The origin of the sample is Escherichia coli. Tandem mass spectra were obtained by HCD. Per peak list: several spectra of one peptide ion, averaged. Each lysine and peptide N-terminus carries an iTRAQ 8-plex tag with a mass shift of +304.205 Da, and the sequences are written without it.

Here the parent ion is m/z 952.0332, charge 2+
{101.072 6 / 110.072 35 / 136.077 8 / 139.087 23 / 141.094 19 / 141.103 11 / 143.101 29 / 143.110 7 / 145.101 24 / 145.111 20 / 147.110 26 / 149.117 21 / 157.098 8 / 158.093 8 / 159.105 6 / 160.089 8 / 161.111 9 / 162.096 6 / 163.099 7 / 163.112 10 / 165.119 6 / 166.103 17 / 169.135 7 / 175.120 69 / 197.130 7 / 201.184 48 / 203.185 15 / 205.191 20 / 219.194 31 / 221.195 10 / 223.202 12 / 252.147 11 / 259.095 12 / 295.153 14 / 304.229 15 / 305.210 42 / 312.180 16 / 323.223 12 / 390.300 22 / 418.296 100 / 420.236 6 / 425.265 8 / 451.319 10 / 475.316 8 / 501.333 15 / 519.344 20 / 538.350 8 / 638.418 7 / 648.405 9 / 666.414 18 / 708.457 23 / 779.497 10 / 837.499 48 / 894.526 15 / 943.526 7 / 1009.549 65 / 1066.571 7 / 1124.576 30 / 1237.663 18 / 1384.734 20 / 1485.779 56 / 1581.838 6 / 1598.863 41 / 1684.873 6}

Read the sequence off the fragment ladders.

The neutral mass of the precursor (m/z 952.0332, 2+) is 1902.052 Da.

Stepping through the y ions from the C-terminus, beginning from water plus a proton (19.018):
y1 175.120: +156.102 = R
y2 312.180: +137.060 = H
y3 425.265: +113.085 = L/I
y4 538.350: +113.085 = L/I
y6 708.457: +170.107 = tentatively A + V, or G + L/I, order unknown
y7 837.499: +129.042 = E
y9 1009.549: +172.050 = tentatively D + G, order unknown
y10 1124.576: +115.027 = D
y11 1237.663: +113.087 = L/I
y12 1384.734: +147.071 = F
y13 1485.779: +101.045 = T
Gap between the last y ion and the whole peptide (MH+): 417.28 = L/I with the terminal +304.21

b fragments, read from the N-terminus, starting with one proton (1.007):
b1 418.296: +417.289 = L/I with the terminal +304.21
b2 519.344: +101.048 = T
b3 666.414: +147.070 = F
b4 779.497: +113.083 = L/I
b5 894.526: +115.029 = D
b7 1066.571: +172.045 = tentatively D + G, order unknown

Partial sequence: LTFLD[172.045 Da]E[170.107 Da]LLHR. L is written for L/I.

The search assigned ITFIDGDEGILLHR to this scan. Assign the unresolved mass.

172.045 = GD (calculated 172.048)
170.107 = GI (calculated 170.106)
Its calculated mass is 1902.052 Da, and the precursor gives 1902.052.

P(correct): 99%
Ions assigned: 175.120 y1 | 312.180 y2 | 425.265 y3 | 538.350 y4 | 708.457 y6 | 837.499 y7 | 1009.549 y9 | 1124.576 y10 | 1237.663 y11 | 1384.734 y12 | 1485.779 y13 | 418.296 b1 | 519.344 b2 | 666.414 b3 | 779.497 b4 | 894.526 b5 | 1066.571 b7 | 158.093 y1-NH3 | 295.153 y2-NH3 | 501.333 b2-H2O | 648.405 b3-H2O | 390.300 a1 | 638.418 a3 | 943.526 parent-NH3²⁺ | 110.072 Imm-H | 305.210 whole tag